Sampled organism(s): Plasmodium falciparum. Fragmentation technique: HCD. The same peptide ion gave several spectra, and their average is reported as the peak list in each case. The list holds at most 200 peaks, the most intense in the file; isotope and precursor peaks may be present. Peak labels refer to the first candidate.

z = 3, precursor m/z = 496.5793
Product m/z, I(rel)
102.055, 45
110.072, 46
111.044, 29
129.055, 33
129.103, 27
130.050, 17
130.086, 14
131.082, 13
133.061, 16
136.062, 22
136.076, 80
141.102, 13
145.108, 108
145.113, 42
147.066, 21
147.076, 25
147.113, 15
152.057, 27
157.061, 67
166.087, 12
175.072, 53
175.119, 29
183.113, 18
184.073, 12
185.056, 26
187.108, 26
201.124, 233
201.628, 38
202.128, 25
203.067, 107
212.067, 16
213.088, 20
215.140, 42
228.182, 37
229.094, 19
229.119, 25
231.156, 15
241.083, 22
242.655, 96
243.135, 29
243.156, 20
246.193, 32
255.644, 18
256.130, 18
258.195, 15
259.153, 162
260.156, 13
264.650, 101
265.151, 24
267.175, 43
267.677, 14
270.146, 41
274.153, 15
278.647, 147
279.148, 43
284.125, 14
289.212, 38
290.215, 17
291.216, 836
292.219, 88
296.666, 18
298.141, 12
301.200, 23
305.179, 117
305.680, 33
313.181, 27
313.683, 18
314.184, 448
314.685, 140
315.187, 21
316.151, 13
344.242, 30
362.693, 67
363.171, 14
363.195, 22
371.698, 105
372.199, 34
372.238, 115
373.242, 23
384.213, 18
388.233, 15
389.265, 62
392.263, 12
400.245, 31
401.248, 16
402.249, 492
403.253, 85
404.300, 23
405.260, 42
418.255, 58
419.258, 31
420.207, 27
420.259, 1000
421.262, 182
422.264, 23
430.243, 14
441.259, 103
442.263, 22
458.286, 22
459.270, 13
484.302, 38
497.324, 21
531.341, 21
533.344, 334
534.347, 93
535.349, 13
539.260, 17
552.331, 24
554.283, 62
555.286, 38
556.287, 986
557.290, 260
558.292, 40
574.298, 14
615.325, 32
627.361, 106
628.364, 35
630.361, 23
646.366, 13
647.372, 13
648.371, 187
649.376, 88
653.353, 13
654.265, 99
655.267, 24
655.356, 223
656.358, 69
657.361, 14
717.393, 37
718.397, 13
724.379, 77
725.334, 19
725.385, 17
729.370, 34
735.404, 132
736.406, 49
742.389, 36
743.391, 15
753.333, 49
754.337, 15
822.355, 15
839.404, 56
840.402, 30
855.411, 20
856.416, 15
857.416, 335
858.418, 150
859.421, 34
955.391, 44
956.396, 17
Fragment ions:
m/z 291.22: y1
m/z 420.26: y2
m/z 533.34: y3
m/z 267.18: y3++
m/z 648.37: y4
m/z 735.40: y5
m/z 259.15: b1
m/z 372.24: b2
m/z 654.27: b4
m/z 753.33: b5
m/z 955.39: b7
m/z 402.25: y2-H2O
m/z 630.36: y4-H2O
m/z 717.39: y5-H2O
m/z 441.26: b3-H3PO4
m/z 556.29: b4-H3PO4
m/z 655.36: b5-H3PO4
m/z 742.39: b6-H3PO4
m/z 822.36: b6-H2O
m/z 857.42: b7-H3PO4
m/z 231.16: a1
m/z 344.24: a2
m/z 725.33: a5
m/z 175.07: internal SD-CO
m/z 185.06: internal SD-H2O
m/z 187.11: internal VS
m/z 201.12: internal DI-CO
m/z 203.07: internal SD
m/z 215.14: internal IE-CO
m/z 229.12: internal DI
m/z 243.14: internal IE
m/z 298.14: internal SDI-H2O
m/z 316.15: internal SDI
m/z 102.06: imm. E
m/z 145.11: intact tag
m/z 202.13: internal DI-CO iso1
m/z 260.16: b1 iso1
m/z 267.68: y3++ iso1
m/z 292.22: y1 iso1
m/z 373.24: b2 iso1
m/z 403.25: y2-H2O iso1
m/z 421.26: y2 iso1
m/z 422.26: y2 iso2
m/z 442.26: b3-H3PO4 iso1
m/z 534.35: y3 iso1
m/z 535.35: y3 iso2
m/z 557.29: b4-H3PO4 iso1
m/z 558.29: b4-H3PO4 iso2
m/z 649.38: y4 iso1
m/z 655.27: b4 iso1
m/z 656.36: b5-H3PO4 iso1
m/z 657.36: b5-H3PO4 iso2
m/z 718.40: y5-H2O iso1
m/z 736.41: y5 iso1
m/z 743.39: b6-H3PO4 iso1
m/z 754.34: b5 iso1
m/z 858.42: b7-H3PO4 iso1
m/z 859.42: b7-H3PO4 iso2
m/z 956.40: b7 iso1
Call: (+144.10)-NIS(+79.97)DVSDIEK(+144.10) - 99%
Mods: an iTRAQ 4-plex tag on the N-terminus, phosphorylation on S3 and an iTRAQ 4-plex tag on K10
Theoretical neutral mass: 1486.7160 Da
Protein match: Uncharacterized protein PF3D7_1120000 (PF11_0207, Q8IIG7)
Species: Plasmodium falciparum